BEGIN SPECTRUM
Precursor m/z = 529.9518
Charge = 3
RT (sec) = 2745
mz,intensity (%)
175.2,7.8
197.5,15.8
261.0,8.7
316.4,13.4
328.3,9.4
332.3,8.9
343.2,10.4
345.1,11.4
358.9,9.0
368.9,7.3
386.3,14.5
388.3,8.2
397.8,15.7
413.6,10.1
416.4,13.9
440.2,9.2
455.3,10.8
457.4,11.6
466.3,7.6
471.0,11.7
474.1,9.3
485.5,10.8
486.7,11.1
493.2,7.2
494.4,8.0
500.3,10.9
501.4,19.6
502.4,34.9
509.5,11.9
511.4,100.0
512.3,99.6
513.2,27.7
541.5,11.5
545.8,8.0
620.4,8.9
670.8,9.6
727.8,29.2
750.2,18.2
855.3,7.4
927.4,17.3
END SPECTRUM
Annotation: [(620.4, "y6"), (501.4, "b6"), (343.2, "b8++ +IA"), (855.3, "b10 +GL"), (670.8, "b15++"), (511.4, "b12-H2O++")]
Top candidate: AGAAMVIAGLIADGETK, probability 0.60 / QGIQNPVTEFEVVK, probability 0.05 / something else, probability 0.35
The fragments do not clearly separate these candidates.

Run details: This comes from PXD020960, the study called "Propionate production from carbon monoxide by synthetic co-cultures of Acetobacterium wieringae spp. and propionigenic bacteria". Species in the dataset: Acetobacterium wieringae and Anaerotignum neopropionicum DSM 3847. Sample details: strain: Acetobacterium wieringae strain JM + Anaerotignum neopropionicum DSM 3847; material: cell pellet; treatment: carbon monoxide with 20 mM acetate; medium: basal medium with 1 mM formate, 0.1 g/L yeast extract, 20 mM acetate, CO/N2/CO2 (50:30:20) headspace; time: day 4; extract: SDS lysate, in-gel trypsin digest; fraction: gel slice 1. Cleavage enzyme: trypsin. Instrument and fragmentation method: LTQ Orbitrap, CID. Fragment masses are of low resolution, good to about 0.5 m/z.